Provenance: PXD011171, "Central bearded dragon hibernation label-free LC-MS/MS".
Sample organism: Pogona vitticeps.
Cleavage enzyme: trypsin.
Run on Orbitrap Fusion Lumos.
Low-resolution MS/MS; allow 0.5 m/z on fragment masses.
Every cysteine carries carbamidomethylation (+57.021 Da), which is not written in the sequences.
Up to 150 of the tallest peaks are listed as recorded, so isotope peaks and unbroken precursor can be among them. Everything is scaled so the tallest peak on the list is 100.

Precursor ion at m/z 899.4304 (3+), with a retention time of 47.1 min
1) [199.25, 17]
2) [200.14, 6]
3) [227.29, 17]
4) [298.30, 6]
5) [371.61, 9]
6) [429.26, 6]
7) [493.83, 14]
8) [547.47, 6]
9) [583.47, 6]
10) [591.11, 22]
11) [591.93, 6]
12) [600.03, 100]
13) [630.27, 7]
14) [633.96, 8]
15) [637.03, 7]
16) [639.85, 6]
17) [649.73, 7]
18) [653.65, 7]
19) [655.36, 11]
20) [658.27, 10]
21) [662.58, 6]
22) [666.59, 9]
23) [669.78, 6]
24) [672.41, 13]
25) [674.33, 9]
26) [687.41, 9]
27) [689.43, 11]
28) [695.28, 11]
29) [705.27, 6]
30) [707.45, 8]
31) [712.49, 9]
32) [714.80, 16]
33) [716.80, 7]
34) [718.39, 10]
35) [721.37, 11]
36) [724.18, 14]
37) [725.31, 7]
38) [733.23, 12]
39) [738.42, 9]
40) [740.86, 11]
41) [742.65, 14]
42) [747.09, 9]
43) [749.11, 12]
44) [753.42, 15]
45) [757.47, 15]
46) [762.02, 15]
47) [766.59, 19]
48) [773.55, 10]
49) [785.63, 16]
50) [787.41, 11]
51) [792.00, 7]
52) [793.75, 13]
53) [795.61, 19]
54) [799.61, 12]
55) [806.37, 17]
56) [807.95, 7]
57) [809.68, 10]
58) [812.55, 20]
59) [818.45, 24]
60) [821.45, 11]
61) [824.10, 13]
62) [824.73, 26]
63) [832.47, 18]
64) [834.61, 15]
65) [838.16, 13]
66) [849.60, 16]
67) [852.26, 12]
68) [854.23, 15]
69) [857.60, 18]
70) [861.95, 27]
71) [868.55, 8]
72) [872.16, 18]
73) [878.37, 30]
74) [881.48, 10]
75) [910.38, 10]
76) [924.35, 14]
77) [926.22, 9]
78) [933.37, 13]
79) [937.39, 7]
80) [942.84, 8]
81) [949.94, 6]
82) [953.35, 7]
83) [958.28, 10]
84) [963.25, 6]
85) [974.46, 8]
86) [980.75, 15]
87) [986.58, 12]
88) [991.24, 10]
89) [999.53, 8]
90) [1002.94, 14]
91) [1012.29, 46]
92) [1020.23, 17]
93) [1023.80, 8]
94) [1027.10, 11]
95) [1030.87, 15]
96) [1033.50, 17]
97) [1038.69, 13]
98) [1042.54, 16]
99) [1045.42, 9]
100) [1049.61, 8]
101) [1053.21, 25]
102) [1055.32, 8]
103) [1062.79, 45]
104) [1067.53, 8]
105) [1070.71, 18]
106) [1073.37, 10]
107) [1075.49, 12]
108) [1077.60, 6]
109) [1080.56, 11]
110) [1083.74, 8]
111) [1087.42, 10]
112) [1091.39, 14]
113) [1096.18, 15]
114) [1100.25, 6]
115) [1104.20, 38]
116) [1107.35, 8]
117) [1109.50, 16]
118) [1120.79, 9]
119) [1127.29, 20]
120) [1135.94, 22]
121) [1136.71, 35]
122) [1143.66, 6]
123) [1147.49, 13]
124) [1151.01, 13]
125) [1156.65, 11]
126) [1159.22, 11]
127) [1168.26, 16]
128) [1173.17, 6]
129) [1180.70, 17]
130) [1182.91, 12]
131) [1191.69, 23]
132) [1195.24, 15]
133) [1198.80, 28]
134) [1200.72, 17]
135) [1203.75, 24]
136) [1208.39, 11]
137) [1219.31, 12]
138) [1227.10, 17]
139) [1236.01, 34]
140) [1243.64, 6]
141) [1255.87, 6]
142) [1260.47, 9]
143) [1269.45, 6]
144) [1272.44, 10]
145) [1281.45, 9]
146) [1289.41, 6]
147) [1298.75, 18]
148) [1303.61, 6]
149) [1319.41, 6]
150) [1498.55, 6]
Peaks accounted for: 742.65 y6+, 857.60 y7+ +D, 429.26 y7++, 986.58 y8+ +E, 1198.80 y10+ +PD, 600.03 y10++, 721.37 y12++ +QD, 868.55 y14++ +YM, 1012.29 y17++ +GTE, 1062.79 y18++ +T, 1236.01 y21++ +AQM[+15.9949], 227.29 b2+ +IL, 298.30 b3+ +A, 674.33 b6+ +QM[+15.9949]T, 832.47 b8+ +GT, 1498.55 b13+, 1083.74 y9-H2O+, 1180.70 y10-H2O+, 199.25 a2+
Putative IDs: {"ILAQM[+15.9949]TGTEYMQDPDEDALRRAR": 0.50, "ILAQMTGTEYM[+15.9949]QDPDEDALRRAR": 0.40}
Protein: LIM domain-binding protein 3 isoform X23 (LDB3, A0A6J0UQU4) | Location: 230-252